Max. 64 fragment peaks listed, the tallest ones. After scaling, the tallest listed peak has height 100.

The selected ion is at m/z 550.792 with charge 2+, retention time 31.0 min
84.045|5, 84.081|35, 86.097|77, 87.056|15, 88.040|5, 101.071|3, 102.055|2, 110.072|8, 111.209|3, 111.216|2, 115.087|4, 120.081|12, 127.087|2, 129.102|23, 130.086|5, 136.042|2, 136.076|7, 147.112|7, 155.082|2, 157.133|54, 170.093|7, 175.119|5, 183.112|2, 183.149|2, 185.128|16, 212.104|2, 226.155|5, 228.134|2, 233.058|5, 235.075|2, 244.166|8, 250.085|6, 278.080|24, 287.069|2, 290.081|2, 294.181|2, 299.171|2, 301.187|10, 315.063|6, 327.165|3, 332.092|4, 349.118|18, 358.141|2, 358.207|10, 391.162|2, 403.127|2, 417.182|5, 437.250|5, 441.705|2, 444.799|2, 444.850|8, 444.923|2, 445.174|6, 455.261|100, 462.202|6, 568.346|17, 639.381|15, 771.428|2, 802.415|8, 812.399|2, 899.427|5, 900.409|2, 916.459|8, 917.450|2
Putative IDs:
1) ALNM(+31.99)AIPGGPK	90%
Elemental formula: C47H81N13O15S
Share of listed intensity explained: 80%
Bonds covered: 9 of 10
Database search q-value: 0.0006
Protein match: Pre-mRNA-processing-splicing factor 8 (PRPF8, Q6P2Q9)
Peak assignments:
m/z 455.261: y5
m/z 86.097: imm(L/I)
m/z 157.133: a2
m/z 84.081: imm(K-NH3)
m/z 278.080: internal-NM(+31.99)
m/z 129.102: y1-H2O
m/z 349.118: internal-NM(+31.99)A
m/z 568.346: y6
m/z 185.128: b2
m/z 87.056: imm(N)
m/z 639.381: y7
m/z 358.207: y4
m/z 301.187: y3
m/z 244.166: y2
m/z 802.415: y8
m/z 916.459: y9
m/z 147.112: y1
m/z 250.085: internal-NM(+31.99)-CO
m/z 445.174: b4-NH3
m/z 462.202: b4
m/z 130.086: y1-NH3
m/z 899.427: y9-NH3
m/z 226.155: y2-H2O
m/z 299.171: b3
m/z 155.082: internal-PG
m/z 228.134: y5 2+
m/z 212.104: internal-PGG
m/z 391.162: internal-LNM(+31.99)
m/z 127.087: internal-PG-CO
m/z 235.075: internal-M(+31.99)A

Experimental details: The sample was taken from Homo sapiens. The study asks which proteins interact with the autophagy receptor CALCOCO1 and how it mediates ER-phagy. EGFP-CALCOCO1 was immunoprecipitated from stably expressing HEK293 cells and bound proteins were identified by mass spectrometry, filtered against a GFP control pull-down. Sample details: strain: Flp-In T-REx HEK293; material: cell lysate; genotype: stable expression of EGFP-CALCOCO1; treatment: bait: EGFP-CALCOCO1; extract: GFP immunoprecipitate. Digestion protease: trypsin. Instrument: Q Exactive; fragmentation: HCD.